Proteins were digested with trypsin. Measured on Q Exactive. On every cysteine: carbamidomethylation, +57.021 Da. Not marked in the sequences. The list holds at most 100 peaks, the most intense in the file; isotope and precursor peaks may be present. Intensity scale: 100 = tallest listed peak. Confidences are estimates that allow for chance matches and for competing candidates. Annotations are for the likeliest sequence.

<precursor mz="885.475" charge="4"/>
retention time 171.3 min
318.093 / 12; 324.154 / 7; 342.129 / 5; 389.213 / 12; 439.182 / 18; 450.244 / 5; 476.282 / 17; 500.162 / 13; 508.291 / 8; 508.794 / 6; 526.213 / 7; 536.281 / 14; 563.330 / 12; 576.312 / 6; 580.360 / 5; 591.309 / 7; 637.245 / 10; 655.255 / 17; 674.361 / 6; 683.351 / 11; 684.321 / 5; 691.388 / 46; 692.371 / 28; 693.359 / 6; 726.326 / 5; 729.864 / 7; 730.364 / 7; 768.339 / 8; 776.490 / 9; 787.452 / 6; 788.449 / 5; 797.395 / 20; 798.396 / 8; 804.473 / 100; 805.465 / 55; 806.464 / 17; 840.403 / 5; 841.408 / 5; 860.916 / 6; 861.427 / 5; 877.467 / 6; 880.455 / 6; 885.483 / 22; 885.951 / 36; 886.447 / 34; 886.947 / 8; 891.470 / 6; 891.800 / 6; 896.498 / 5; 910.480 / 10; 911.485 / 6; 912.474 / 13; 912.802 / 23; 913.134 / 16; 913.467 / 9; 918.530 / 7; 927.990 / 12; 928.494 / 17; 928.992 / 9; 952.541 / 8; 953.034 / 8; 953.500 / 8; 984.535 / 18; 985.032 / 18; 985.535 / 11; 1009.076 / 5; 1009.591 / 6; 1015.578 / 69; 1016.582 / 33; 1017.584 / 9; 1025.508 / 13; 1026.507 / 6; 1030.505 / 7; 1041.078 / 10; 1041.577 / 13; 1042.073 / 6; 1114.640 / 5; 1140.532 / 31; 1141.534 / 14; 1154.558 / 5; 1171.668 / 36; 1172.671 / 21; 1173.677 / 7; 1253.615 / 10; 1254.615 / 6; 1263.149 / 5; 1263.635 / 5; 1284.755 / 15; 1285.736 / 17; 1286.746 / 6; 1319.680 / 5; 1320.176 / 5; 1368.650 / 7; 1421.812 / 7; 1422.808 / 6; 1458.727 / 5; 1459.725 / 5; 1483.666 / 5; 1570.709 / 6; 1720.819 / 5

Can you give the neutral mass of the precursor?
Take the m/z, subtract 1.00728, multiply what remains by 4, and you get 3537.871 Da.

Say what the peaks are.
m/z 476.282: y(4)
m/z 591.309: y(5) +D
m/z 918.530: y(8) +IIT
m/z 1015.578: y(9) +P
m/z 508.291: y(9)^2
m/z 1114.640: y(10) +V
m/z 1171.668: y(11) +G
m/z 1284.755: y(12) +L
m/z 1421.812: y(13) +H
m/z 877.467: y(16)^2 +NM(ox)A
m/z 927.990: y(17)^2 +T
m/z 984.535: y(18)^2 +I
m/z 1041.078: y(19)^2 +I
m/z 1319.680: y(24)^2
m/z 912.474: y(25)^3 +P
m/z 563.330: b(5)
m/z 691.388: b(6) +Q
m/z 804.473: b(7) +I
m/z 1458.727: b(13)
m/z 729.864: b(13)^2
m/z 1009.076: y(19)-CH4SO^2
m/z 674.361: b(6)-NH3
m/z 787.452: b(7)-NH3
m/z 324.154: int(PPE)
m/z 342.129: int(PED)
m/z 439.182: int(PPED)
m/z 450.244: int(IQHA)
m/z 526.213: int(PPEDS)
m/z 655.255: int(PPEDSE)
m/z 508.794: y(9)^2+i
m/z 730.364: b(13)^2+i
m/z 788.449: b(7)-NH3+i
m/z 912.802: y(25)^3+i
m/z 913.134: y(25)^3+2i
m/z 913.467: y(25)^3+3i
m/z 928.494: y(17)^2+i
m/z 928.992: y(17)^2+2i
m/z 985.032: y(18)^2+i
m/z 985.535: y(18)^2+2i
m/z 1016.582: y(9)+i
m/z 1017.584: y(9)+2i
m/z 1041.577: y(19)^2+i
m/z 1042.073: y(19)^2+2i
m/z 1172.671: y(11)+i
m/z 1173.677: y(11)+2i
m/z 1320.176: y(24)^2+i
m/z 1422.808: y(13)+i
m/z 1459.725: b(13)+i

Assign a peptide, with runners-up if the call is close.
  LIQHAQIPPEDSEIITNM(ox)AHLGVPIITDSTLR	0.99

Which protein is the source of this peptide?
Syntaxin-binding protein 1 (stxbp1a, A0A0R4IQM9), residues 426 to 457.

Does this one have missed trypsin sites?
None present.

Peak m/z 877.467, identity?
It is y(16)^2 at m/z 877.467: the last 16 residues (NMAHLGVPIITDSTLR), charge 2+.

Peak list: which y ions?
y4, y5, y8, y9, y10, y11, y12, y13, y16, y17, y18, y19, y24 and y25.